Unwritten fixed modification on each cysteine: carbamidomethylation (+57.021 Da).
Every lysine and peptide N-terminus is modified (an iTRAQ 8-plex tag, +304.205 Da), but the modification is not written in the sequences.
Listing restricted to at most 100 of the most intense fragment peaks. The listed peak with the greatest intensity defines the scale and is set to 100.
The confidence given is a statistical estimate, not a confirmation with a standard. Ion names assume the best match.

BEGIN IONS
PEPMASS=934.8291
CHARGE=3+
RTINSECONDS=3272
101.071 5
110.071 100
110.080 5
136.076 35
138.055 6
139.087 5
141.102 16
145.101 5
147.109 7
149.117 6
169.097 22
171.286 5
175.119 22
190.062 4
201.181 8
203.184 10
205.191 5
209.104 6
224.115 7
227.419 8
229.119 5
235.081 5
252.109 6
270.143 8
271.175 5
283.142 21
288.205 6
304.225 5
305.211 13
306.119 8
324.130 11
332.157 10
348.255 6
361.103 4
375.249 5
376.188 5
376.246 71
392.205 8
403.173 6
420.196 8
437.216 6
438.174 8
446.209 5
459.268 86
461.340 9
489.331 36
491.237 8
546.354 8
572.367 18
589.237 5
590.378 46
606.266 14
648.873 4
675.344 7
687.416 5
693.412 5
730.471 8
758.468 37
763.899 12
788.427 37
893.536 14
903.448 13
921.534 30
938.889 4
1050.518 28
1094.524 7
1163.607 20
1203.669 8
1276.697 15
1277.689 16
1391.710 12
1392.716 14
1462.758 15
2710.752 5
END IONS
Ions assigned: 175.119 is y1, 288.205 is y2, 459.268 is y4, 675.344 is y6, 788.427 is y7, 903.448 is y8, 1050.518 is y9, 1163.607 is y10, 1276.697 is y11, 1391.710 is y12, 1462.758 is y13, 376.246 is b1, 489.331 is b2, 590.378 is b3, 758.468 is b5, 921.534 is b6, 1203.669 is b9, 763.899 is b12++, 271.175 is y2-NH3, 572.367 is b3-H2O, 348.255 is a1, 461.340 is a2, 730.471 is a5, 893.536 is a6, 141.102 is internal PA-CO, 169.097 is internal PA, 209.104 is internal HA, 224.115 is internal NH-CO, 229.119 is internal DI, 252.109 is internal NH, 270.143 is internal TPA, 283.142 is internal PAN, 324.130 is internal HAD, 376.188 is internal IFD, 420.196 is internal PANH, 437.216 is internal HADI, 438.174 is internal NHAD, 491.237 is internal PANHA, 606.266 is internal PANHAD, 110.071 is imm H, 136.076 is imm Y, 305.211 is cleaved tag, 1392.716 is y12 iso1
Candidate: AITPAYPANHADIIFDITDGNLR, very high, 99%
Matched intensity: 82% | Observed mass: 2801.465 Da

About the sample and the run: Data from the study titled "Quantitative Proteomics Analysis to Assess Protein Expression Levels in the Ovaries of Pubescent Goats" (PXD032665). The sample analysed here came from Capra hircus. Recorded for this sample: strain: Anhui white goat; material: ovary; itraq mix: prepubertal and pubertal ovaries. Protein cleavage by trypsin. The instrument in this experiment was Q Exactive HF.